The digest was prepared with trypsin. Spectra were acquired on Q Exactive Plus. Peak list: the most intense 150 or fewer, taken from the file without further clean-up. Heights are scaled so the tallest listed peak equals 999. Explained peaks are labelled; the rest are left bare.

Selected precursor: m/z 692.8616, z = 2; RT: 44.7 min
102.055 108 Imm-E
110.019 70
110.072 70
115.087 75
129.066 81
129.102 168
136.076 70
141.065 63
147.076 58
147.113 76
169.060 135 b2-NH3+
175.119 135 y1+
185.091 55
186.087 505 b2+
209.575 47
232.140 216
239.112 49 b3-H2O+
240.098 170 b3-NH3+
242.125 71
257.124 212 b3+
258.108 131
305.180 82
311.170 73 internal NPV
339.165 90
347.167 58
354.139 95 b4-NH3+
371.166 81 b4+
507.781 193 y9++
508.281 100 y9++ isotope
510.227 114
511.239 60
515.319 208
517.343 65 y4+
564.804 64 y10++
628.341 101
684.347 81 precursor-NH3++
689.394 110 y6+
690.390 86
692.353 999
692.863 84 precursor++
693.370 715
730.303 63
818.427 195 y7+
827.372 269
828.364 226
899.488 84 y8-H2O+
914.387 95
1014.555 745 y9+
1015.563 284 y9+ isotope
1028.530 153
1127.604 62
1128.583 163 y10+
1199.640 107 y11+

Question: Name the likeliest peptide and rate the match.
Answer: GQANPVEGDTLKR, probability 99%

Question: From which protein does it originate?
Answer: Villin-4 (VLN4, O65570), residues 262 to 274; number of other genes with the same peptide: 1.

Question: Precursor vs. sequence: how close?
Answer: -1.4 ppm, based on a calculated m/z of 692.8626.

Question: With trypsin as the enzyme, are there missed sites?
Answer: The peptide has 1, after K12.

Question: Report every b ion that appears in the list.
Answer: b2, b3 and b4.